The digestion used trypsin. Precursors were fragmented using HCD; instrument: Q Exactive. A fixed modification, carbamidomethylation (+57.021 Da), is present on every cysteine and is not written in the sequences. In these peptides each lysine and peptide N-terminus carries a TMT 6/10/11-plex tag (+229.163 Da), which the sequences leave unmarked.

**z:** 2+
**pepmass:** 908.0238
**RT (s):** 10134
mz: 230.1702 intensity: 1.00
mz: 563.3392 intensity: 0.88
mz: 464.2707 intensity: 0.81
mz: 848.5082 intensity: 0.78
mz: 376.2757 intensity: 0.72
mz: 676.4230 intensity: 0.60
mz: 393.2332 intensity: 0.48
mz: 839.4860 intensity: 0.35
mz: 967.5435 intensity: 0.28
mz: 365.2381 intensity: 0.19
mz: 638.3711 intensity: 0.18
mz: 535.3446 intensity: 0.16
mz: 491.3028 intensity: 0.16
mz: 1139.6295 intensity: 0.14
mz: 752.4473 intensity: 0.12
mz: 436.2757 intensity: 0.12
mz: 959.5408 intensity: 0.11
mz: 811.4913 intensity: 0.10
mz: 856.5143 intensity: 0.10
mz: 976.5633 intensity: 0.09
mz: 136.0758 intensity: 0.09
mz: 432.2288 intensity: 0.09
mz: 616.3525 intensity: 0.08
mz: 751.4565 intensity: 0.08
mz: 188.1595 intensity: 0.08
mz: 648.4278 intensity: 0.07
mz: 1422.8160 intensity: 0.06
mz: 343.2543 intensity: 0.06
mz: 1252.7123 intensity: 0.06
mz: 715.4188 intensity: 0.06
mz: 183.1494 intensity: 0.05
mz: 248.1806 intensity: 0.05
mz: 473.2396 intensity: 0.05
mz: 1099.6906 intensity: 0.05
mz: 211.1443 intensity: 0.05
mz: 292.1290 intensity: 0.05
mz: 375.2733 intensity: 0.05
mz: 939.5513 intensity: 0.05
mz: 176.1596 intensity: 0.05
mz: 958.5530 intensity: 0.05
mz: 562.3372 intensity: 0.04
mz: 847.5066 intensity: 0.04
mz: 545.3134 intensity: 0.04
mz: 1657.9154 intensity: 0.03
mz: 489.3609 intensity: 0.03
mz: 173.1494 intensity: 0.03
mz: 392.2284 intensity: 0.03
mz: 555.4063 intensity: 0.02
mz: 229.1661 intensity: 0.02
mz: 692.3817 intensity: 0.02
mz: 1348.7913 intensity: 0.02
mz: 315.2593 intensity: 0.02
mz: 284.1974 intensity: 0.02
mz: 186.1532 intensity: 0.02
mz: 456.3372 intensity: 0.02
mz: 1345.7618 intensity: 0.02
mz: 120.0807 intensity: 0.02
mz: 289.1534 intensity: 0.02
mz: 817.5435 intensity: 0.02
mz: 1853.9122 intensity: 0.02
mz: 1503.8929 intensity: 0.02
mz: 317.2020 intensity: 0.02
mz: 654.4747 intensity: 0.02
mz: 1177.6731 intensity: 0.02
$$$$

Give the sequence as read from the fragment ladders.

Charge 2+ and m/z 908.0238 put the neutral mass of the precursor at 1814.033 Da.

Series: y; read from: C-terminus; start: water plus a proton (19.018):
y1 376.2757: +357.2579 = K(+229.16)
y2 491.3028: +115.0271 = D
y3 638.3711: +147.0683 = F
y4 751.4565: +113.0854 = L/I
y5 848.5082: +97.0517 = P
y6 976.5633: +128.0551 = Q
y7 1139.6295: +163.0662 = Y
y8 1252.7123: +113.0828 = L/I
y10 1422.8160: +170.1037 = a mass that would fit A + V, or G + L/I
From: last y ion; to: whole peptide (MH+); difference: 392.22 = Y with the terminal +229.16

b series, N-terminal residue first, counted from a proton (1.007):
b1 393.2332: +392.2259 = Y with the terminal +229.16
b2 464.2707: +71.0375 = A
b3 563.3392: +99.0685 = V
b4 676.4230: +113.0838 = L/I
b5 839.4860: +163.0630 = Y
b6 967.5435: +128.0575 = Q
b8 1177.6731: +210.1296 = a mass that would fit L/I + P
From the last b ion up to MH+ less water: 619.36 = an unassigned stretch

It matches YAVLYQPLFDK, which is 1814.038 Da by calculation. The masses do not tell L from I, so that choice is not read from the ladders.

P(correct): 0.99
Annotation:
mz,ion
230.1702,whole tag
563.3392,b3
464.2707,b2
848.5082,y5
376.2757,y1
676.4230,b4
393.2332,b1
839.4860,b5
967.5435,b6
365.2381,a1
638.3711,y3
535.3446,a3
491.3028,y2
1139.6295,y7
436.2757,a2
959.5408,y6-NH3
811.4913,a5
976.5633,y6
136.0758,Imm-Y
751.4565,y4
648.4278,a4
1422.8160,y10
1252.7123,y8
183.1494,PL-CO internal
473.2396,PLFD internal
211.1443,PL internal
292.1290,YQ internal
939.5513,a6
958.5530,y6-H2O
284.1974,AVL internal
120.0807,Imm-F
1177.6731,b8